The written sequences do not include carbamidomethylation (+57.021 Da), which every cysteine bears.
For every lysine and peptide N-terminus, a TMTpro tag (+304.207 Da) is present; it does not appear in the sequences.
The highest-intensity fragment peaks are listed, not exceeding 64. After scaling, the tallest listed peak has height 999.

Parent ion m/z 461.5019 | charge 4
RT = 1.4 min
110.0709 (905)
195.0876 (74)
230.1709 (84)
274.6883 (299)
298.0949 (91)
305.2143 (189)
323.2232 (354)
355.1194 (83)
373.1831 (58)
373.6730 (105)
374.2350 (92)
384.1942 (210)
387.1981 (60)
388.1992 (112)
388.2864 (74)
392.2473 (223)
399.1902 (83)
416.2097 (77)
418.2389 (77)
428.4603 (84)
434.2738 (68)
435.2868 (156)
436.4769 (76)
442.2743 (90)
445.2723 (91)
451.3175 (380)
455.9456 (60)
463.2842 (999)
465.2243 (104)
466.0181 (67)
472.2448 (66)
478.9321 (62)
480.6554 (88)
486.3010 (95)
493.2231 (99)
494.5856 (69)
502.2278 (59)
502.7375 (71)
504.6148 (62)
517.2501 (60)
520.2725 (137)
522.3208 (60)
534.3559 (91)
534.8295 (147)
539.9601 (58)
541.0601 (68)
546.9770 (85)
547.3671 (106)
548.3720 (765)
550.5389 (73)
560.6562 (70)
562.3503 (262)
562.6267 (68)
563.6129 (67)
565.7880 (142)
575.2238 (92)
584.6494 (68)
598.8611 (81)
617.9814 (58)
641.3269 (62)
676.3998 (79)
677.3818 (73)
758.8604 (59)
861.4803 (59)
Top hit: SAVNQGHCHPK - 99%
Formula: C66[13C]14H129N21[15N]4O22S
Mass error: -1.7 ppm
Bond coverage: 8 of 10
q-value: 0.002
Organism: Homo sapiens
Neutral mass: 1841.978 Da
Residues whose order the peaks leave open: H7-H9
Marked peaks:
ion	m/z
imm(H)	110.07
int GH	195.09
y(2)(2+)	274.69
int HC	298.09
intact tag	305.21
int GHC	355.12
b(1)	392.25
a(2)	435.29
b(2)-H2O	445.27
y(1)	451.32
b(2)	463.28
y(6)(2+)	520.27
a(3)	534.36
y(2)	548.37
b(3)	562.35
y(8)(2+)	641.33
b(4)	676.40
b(6)	861.48

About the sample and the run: The sample analysed here came from Homo sapiens. Conditions of this sample: run type: fraction series; material: spinal cord tissue; extract: high-pH reversed-phase peptide fraction; fraction: 86. Cleavage enzyme: trypsin. Peptides were fragmented with HCD and the spectra were recorded on Orbitrap Astral.